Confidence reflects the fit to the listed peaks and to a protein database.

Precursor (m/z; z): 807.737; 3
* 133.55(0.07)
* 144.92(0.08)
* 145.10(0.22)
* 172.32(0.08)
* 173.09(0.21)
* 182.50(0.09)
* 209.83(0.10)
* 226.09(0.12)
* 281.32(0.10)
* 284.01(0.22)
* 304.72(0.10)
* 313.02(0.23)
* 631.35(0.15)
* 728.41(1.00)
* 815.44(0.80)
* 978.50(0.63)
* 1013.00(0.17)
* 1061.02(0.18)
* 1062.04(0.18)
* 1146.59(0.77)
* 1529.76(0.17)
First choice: TAQPPPHYGPTQPAYSPSQQLR [0.90]
Matched intensity: 73% | Protein: G protein pathway suppressor 2 (GPS2, Q13227) | Organism: Homo sapiens | Order not shown by the fragments: T1-A2, P4-Y8, G9-Q12, P13-A14, S18-R22
Marked peaks:
- a2, 145.10
- b2, 173.09
- y5, 631.35
- y6, 728.41
- y7, 815.44
- y8, 978.50
- y19++, 1061.02
- y10, 1146.59
- y14, 1529.76

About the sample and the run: Sample source (organism): Homo sapiens. Fragmentation | HCD.